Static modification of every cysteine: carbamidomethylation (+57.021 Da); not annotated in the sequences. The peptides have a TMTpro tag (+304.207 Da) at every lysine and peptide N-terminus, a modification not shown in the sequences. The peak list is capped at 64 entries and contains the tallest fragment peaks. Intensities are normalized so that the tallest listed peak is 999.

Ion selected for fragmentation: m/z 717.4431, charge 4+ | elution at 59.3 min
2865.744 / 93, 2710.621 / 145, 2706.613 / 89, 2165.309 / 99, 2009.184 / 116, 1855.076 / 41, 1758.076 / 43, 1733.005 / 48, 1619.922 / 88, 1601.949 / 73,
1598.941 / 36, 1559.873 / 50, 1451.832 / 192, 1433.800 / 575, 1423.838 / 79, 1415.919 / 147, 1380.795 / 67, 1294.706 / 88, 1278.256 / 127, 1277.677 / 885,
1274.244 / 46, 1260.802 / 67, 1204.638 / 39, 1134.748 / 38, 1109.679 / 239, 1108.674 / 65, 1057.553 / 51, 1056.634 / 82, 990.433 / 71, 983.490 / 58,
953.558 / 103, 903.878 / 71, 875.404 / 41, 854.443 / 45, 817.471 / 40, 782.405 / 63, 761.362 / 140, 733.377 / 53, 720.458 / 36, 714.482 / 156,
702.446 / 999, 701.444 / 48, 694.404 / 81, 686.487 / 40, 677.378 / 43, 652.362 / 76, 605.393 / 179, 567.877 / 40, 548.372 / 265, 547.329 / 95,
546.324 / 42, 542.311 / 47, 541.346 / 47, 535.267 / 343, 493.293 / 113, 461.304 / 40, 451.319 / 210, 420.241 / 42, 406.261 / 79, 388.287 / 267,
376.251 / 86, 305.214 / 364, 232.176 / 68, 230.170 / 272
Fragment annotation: 451.32 is y1+, 548.37 is y2+, 605.39 is y3+, 702.45 is y4+, 1134.75 is y5+, 567.88 is y5++, 1415.92 is y8+, 1758.08 is y12+, 406.26 is b1+, 493.29 is b2+, 677.38 is b4+, 1109.68 is b5+, 1380.80 is b8+, 1451.83 is b9+, 1619.92 is b11+, 1733.01 is b12+, 2165.31 is b13+, 1423.84 is a9+, 714.48 is internal-PALK, 305.21 is cleaved tag
Peptide: TSPSKPSSAPALKPGPK
Chance of being right: 99%
Lower-ranked matches: none close
PTMs: only the fixed ones | Formula: C105[13C]28H224N24[15N]8O35 | Bonds covered: 12 of 16 | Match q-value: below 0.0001 | Protein: Microtubule-associated protein 4 (Map4, P27546) | Location: 759-775 | Residues the ladder does not order: P3-S4, P6-S8, P10-A11
Apparently also in the isolation window: DDPENDNSELPTAK/3 at m/z 718.37, with 535.27 is b2+, 720.46 is y4+, 761.36 is b4+, 875.40 is b5+, 990.43 is b6+

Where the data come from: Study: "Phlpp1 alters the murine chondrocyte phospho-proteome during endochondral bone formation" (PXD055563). Sample species: Mus musculus. Sample conditions: material: chondrocytes; extract: total protein (unenriched); fraction: 09. The proteins had been digested by trypsin. Mass spectrometer: Orbitrap Fusion Lumos.